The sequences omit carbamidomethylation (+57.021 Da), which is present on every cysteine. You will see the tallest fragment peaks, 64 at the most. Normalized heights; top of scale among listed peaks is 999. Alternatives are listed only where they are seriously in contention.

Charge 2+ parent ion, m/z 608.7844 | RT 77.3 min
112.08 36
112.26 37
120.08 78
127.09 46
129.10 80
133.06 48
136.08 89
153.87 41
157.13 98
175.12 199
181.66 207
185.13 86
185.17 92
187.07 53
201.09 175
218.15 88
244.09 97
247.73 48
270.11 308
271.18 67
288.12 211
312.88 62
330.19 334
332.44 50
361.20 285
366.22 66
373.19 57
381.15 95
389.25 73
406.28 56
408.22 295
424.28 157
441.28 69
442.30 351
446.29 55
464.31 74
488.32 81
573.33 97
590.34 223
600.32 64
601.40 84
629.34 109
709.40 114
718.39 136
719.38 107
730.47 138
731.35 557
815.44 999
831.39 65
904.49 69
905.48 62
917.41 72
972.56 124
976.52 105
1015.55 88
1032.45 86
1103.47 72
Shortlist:
1. LADGEPASDWR: near certain
Modifications: none
Monoisotopic mass: 1215.5520 Da
Error: +1.8 ppm
Share of listed intensity explained: 19%
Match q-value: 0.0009
Taxon: Mycobacterium tuberculosis
Neutral mass: 1215.554 Da
Residues whose order the peaks leave open: G4-E5, P6-D9
Identified fragments:
157.13: a_2
175.12: y_1
185.13: b_2
361.20: y_2
731.35: y_6
917.41: y_8
1032.45: y_9
1103.47: y_10

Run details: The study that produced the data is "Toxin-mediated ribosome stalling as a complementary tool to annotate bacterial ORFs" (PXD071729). The sample is from Mycobacterium tuberculosis H37Rv. Protease: trypsin. Acquisition instrument: Orbitrap Eclipse.